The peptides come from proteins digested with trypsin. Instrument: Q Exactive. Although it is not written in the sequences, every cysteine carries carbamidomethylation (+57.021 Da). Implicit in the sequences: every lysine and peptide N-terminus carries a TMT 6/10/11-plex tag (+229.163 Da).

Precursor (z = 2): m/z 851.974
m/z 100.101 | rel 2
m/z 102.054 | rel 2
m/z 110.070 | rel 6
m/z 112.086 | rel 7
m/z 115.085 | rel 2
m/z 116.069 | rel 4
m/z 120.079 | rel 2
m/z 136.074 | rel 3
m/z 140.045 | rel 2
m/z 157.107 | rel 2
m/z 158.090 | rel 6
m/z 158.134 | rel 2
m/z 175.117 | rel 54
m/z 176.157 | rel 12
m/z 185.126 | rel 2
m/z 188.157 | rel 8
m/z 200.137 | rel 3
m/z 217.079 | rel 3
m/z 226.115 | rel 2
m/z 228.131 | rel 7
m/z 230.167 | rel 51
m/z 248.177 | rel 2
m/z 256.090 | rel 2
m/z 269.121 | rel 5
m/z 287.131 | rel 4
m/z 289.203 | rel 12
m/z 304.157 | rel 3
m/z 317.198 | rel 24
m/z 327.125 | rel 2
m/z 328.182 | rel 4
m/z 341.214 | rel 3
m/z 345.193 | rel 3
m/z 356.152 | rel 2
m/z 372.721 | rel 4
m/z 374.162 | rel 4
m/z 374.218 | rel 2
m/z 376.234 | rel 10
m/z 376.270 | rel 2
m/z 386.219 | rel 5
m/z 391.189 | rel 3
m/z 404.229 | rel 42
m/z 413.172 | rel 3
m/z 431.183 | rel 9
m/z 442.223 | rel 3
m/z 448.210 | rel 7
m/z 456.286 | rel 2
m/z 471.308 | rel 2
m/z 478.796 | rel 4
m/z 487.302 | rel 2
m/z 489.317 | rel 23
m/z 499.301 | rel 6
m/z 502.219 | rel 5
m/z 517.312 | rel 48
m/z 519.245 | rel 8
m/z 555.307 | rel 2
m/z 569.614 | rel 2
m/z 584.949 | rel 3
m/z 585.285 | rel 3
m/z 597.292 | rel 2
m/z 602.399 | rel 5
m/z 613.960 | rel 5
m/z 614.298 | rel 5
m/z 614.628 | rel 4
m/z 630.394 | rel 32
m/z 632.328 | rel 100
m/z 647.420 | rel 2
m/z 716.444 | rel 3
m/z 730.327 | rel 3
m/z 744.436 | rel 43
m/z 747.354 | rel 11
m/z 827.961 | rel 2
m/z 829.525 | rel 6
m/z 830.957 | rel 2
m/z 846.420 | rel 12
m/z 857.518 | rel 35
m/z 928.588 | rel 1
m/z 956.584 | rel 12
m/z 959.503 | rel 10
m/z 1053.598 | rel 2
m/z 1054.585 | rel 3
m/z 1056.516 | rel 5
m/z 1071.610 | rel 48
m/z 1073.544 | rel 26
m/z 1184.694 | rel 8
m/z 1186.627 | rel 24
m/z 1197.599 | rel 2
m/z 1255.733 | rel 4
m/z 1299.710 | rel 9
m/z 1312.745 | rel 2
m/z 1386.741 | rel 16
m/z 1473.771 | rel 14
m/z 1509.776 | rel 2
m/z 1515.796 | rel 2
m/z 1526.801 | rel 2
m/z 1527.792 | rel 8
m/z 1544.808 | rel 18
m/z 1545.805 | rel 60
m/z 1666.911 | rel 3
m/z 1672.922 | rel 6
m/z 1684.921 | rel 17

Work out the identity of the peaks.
[(175.117, "y1"), (304.157, "y2"), (391.189, "y3"), (448.210, "y4"), (519.245, "y5"), (632.328, "y6"), (747.354, "y7"), (846.420, "y8"), (959.503, "y9"), (1073.544, "y10"), (1186.627, "y11"), (1299.710, "y12"), (1386.741, "y13"), (317.198, "b1"), (404.229, "b2"), (517.312, "b3"), (630.394, "b4"), (744.436, "b5"), (857.518, "b6"), (956.584, "b7"), (1071.610, "b8"), (1184.694, "b9"), (1255.733, "b10"), (1312.745, "b11"), (157.107, "y1-H2O"), (158.090, "y1-NH3"), (287.131, "y2-NH3"), (374.162, "y3-NH3"), (431.183, "y4-NH3"), (502.219, "y5-NH3"), (730.327, "y7-NH3"), (1056.516, "y10-NH3"), (386.219, "b2-H2O"), (499.301, "b3-H2O"), (1053.598, "b8-H2O"), (1054.585, "b8-NH3"), (289.203, "a1"), (376.234, "a2"), (489.317, "a3"), (602.399, "a4"), (716.444, "a5"), (829.525, "a6"), (928.588, "a7"), (185.126, "internal LA"), (200.137, "internal IN-CO"), (217.079, "internal SE"), (228.131, "internal IN"), (328.182, "internal LVD"), (341.214, "internal IIN"), (442.223, "internal NLVD"), (102.054, "imm E"), (112.086, "imm R-NH3"), (230.167, "intact tag")]

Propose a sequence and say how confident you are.
1. SSIINLVDLAGSER	confident

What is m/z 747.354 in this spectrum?
You are looking at y7 at m/z 747.354, which corresponds to the last 7 residues (DLAGSER), charge 1+.

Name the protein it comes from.
Kinesin-like protein 6 (NEMVEDRAFT_v1g245960, A7SL10), residues 250 to 263.

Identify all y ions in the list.
y1, y2, y3, y4, y5, y6, y7, y8, y9, y10, y11, y12 and y13.

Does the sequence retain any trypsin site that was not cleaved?
Zero missed sites.